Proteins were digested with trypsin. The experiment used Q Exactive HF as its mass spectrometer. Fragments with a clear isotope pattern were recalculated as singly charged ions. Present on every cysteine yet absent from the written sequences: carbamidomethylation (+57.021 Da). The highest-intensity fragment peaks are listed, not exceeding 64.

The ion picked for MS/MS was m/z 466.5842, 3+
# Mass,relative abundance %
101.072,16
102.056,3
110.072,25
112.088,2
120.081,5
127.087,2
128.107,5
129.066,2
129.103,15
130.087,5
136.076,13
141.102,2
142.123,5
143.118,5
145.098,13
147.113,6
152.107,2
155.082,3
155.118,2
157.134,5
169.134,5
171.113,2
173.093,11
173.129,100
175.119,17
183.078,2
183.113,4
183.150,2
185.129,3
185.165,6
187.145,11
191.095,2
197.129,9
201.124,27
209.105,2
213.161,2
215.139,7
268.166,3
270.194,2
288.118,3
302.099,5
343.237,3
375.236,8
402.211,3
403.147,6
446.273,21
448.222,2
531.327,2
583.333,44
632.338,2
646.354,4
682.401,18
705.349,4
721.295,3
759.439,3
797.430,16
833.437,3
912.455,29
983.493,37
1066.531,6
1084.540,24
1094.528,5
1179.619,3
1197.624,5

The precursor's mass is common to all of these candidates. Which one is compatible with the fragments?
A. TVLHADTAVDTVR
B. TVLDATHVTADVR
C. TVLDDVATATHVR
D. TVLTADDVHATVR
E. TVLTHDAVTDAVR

Answer: D
Matching b and y ions: 5 for A, 5 for B, 5 for C, 11 for D and 5 for E.

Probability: 99%
Assigned peaks: 110.072: immonium H; 112.088: immonium R-17; 145.098: int(TA-28); 155.082: int(TA-18); 173.093: int(TA); 173.129: a2; 175.119: y1; 183.113: b2-18; 185.165: int(VL-28); 187.145: int(LT-28); 197.129: int(LT-18); 201.124: b2; 209.105: int(HA); 213.161: int(VL); 215.139: int(LT); 288.118: int(TAD); 302.099: int(ADD); 375.236: y3; 403.147: int(TADD); 446.273: y4; 448.222: y8-17^2; 583.333: y5; 682.401: y6; 797.430: y7; 912.455: y8; 983.493: y9; 1066.531: y10-18; 1084.540: y10; 1179.619: y11-18; 1197.624: y11